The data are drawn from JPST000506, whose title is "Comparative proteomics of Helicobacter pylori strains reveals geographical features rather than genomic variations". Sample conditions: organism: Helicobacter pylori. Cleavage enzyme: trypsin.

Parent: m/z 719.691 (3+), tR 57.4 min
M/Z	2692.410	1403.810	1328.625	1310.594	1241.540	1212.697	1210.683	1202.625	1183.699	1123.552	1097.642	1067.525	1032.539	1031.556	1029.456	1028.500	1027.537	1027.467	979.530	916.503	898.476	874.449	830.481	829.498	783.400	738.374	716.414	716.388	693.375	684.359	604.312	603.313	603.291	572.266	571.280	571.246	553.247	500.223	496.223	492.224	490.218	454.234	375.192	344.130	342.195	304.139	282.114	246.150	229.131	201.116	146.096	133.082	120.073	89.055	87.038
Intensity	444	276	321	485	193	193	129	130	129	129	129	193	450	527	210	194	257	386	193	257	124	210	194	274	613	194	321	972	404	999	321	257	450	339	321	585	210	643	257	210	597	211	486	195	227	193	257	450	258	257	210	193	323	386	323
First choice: (cam)-SHAFAIVDEVDSILIDEAR, probability 50% / SH(cam)AFAIVDEVDSILIDEAR, probability 20%
Neutral mass: 2156.051 Da
Peak labels (first sequence): 229.131 (y2-NH3), 246.150 (y2), 282.114 (b2), 375.192 (y3), 490.218 (y4), 500.223 (b4), 553.247 (b5-H2O), 603.313 (y5), 684.359 (b6), 716.388 (y6), 783.400 (b7), 898.476 (y8-H2O), 916.503 (y8), 1027.467 (b9), 1031.556 (y9), 1310.594 (b12-H2O), 1328.625 (b12)